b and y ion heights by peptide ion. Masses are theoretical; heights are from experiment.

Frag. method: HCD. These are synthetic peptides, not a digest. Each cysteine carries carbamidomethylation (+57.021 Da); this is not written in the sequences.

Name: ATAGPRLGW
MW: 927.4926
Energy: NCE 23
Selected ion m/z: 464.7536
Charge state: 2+
| m/e | I(rel) | Annotation |
| ----- | ----- | ----- |
| 173.092 | 65 | b2 |
| 205.097 | 11 | y1 |
| 244.129 | 1 | b3 |
| 262.119 | 9 | y2 |
| 301.151 | 16 | b4 |
| 314.682 | 8 | y5^2 |
| 343.193 | 6 | y6^2 |
| 362.709 | 1 | b8^2 |
| 375.203 | 3 | y3 |
| 378.711 | 57 | y7^2 |
| 429.235 | 26 | y8^2 |
| 531.304 | 1 | y4 |
| 554.305 | 3 | b6 |
| 628.357 | 38 | y5 |
| 667.389 | 6 | b7 |
| 685.378 | 57 | y6 |
| 724.410 | 8 | b8 |
| 756.415 | 100 | y7 |
| 857.463 | 4 | y8 |

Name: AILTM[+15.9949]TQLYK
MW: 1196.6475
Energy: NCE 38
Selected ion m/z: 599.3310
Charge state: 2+
| m/e | I(rel) | Annotation |
| ----- | ----- | ----- |
| 147.113 | 28 | y1 |
| 185.128 | 100 | b2 |
| 298.213 | 6 | b3 |
| 310.176 | 38 | y2 |
| 423.260 | 29 | y3 |
| 450.728 | 5 | y7^2 |
| 507.270 | 1 | y8^2 |
| 551.319 | 13 | y4 |
| 652.366 | 35 | y5 |
| 775.402 | 1 | b7 |
| 799.402 | 22 | y6 |
| 888.486 | 1 | b8 |
| 900.450 | 34 | y7 |
| 1013.534 | 17 | y8 |

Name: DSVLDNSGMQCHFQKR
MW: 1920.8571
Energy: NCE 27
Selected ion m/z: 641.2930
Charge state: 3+
| m/e | I(rel) | Annotation |
| ----- | ----- | ----- |
| 175.119 | 8 | y1 |
| 203.066 | 12 | b2 |
| 302.135 | 17 | b3 |
| 303.214 | 2 | y2 |
| 415.219 | 9 | b4 |
| 431.272 | 3 | y3 |
| 438.219 | 1 | y6^2 |
| 502.248 | 1 | y7^2 |
| 567.768 | 3 | y8^2 |
| 578.341 | 3 | y4 |
| 596.279 | 10 | y9^2 |
| 639.795 | 13 | y10^2 |
| 696.817 | 33 | y11^2 |
| 715.400 | 2 | y5 |
| 746.303 | 8 | b13^2 |
| 754.330 | 77 | y12^2 |
| 810.872 | 100 | y13^2 |
| 860.406 | 15 | y14^2 |
| 875.430 | 4 | y6 |
| 1003.489 | 3 | y7 |
| 1134.530 | 2 | y8 |
| 1191.551 | 1 | y9 |

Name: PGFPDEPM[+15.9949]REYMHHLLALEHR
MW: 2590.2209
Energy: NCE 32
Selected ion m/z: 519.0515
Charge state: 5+
| m/e | I(rel) | Annotation |
| ----- | ----- | ----- |
| 155.081 | 100 | b2 |
| 156.593 | 14 | y2^2 |
| 175.119 | 67 | y1 |
| 277.656 | 11 | y4^2 |
| 302.150 | 49 | b3 |
| 312.178 | 88 | y2 |
| 313.174 | 17 | y5^2 |
| 330.194 | 19 | y8^3 |
| 441.220 | 80 | y3 |
| 494.788 | 46 | y8^2 |
| 514.230 | 32 | b5 |
| 554.305 | 50 | y4 |
| 580.913 | 19 | b14^3 |
| 618.608 | 25 | b15^3 |
| 625.342 | 77 | y5 |
| 650.326 | 40 | y15^3 |
| 656.303 | 16 | b16^3 |
| 679.982 | 14 | b17^3 |
| 693.340 | 37 | y16^3 |
| 731.682 | 27 | y17^3 |
| 738.426 | 76 | y6 |
| 764.033 | 37 | y18^3 |
| 851.510 | 42 | y7 |

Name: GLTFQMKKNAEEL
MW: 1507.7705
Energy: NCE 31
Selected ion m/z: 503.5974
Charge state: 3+
| m/e | I(rel) | Annotation |
| ----- | ----- | ----- |
| 132.102 | 35 | y1 |
| 171.113 | 22 | b2 |
| 261.145 | 4 | y2 |
| 272.160 | 4 | b3 |
| 390.187 | 3 | y3 |
| 545.782 | 8 | y9^2 |
| 560.303 | 3 | b10^2 |
| 619.316 | 18 | y10^2 |
| 669.840 | 100 | y11^2 |
| 689.345 | 6 | b12^2 |
| 703.362 | 7 | y6 |
| 962.498 | 6 | y8 |
| 1090.556 | 5 | y9 |

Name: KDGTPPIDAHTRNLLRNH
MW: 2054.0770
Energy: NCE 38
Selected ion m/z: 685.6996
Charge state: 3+
| m/e | I(rel) | Annotation |
| ----- | ----- | ----- |
| 156.077 | 100 | y1 |
| 244.129 | 25 | b2 |
| 270.120 | 13 | y2 |
| 301.151 | 6 | b3 |
| 539.305 | 21 | y4 |
| 580.823 | 7 | y9^2 |
| 616.342 | 47 | y10^2 |
| 778.924 | 21 | y13^2 |
| 827.450 | 39 | y14^2 |
| 906.485 | 16 | y16^2 |

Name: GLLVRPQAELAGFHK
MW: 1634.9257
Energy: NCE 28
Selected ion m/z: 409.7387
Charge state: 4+
| m/e | I(rel) | Annotation |
| ----- | ----- | ----- |
| 147.113 | 31 | y1 |
| 171.113 | 37 | b2 |
| 187.104 | 1 | y5^3 |
| 244.634 | 2 | y4^2 |
| 280.153 | 19 | y5^2 |
| 284.172 | 26 | y2 |
| 284.197 | 3 | b3 |
| 336.695 | 13 | y6^2 |
| 401.216 | 3 | y7^2 |
| 418.261 | 2 | b8^2 |
| 418.563 | 3 | y11^3 |
| 451.586 | 14 | y12^3 |
| 488.262 | 59 | y4 |
| 489.281 | 28 | y13^3 |
| 500.764 | 2 | y9^2 |
| 549.291 | 7 | y10^2 |
| 559.299 | 100 | y5 |
| 603.354 | 2 | b12^2 |
| 627.341 | 39 | y11^2 |
| 672.383 | 55 | y6 |
| 676.875 | 36 | y12^2 |
| 801.425 | 12 | y7 |
| 872.462 | 8 | y8 |
| 964.557 | 2 | b9 |

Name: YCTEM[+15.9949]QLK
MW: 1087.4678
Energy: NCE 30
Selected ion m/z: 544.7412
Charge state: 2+
| m/e | I(rel) | Annotation |
| ----- | ----- | ----- |
| 147.113 | 20 | y1 |
| 260.197 | 9 | y2 |
| 324.101 | 33 | b2 |
| 388.255 | 8 | y3 |
| 425.149 | 2 | b3 |
| 463.210 | 21 | y7^2 |
| 535.291 | 18 | y4 |
| 664.333 | 17 | y5 |
| 765.381 | 100 | y6 |
| 829.286 | 2 | b6 |
| 925.412 | 33 | y7 |

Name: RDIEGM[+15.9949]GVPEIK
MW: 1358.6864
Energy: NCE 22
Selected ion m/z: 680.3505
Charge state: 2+
| m/e | I(rel) | Annotation |
| ----- | ----- | ----- |
| 147.113 | 30 | y1 |
| 260.197 | 98 | y2 |
| 272.135 | 10 | b2 |
| 437.708 | 7 | b8^2 |
| 486.292 | 93 | y4 |
| 514.262 | 16 | b4 |
| 550.756 | 8 | b10^2 |
| 607.298 | 10 | b11^2 |
| 642.382 | 3 | y6 |
| 718.319 | 6 | b6 |
| 775.340 | 3 | b7 |
| 846.439 | 19 | y8 |
| 874.409 | 100 | b8 |
| 1088.566 | 3 | y10 |
| 1100.504 | 77 | b10 |
| 1213.588 | 27 | b11 |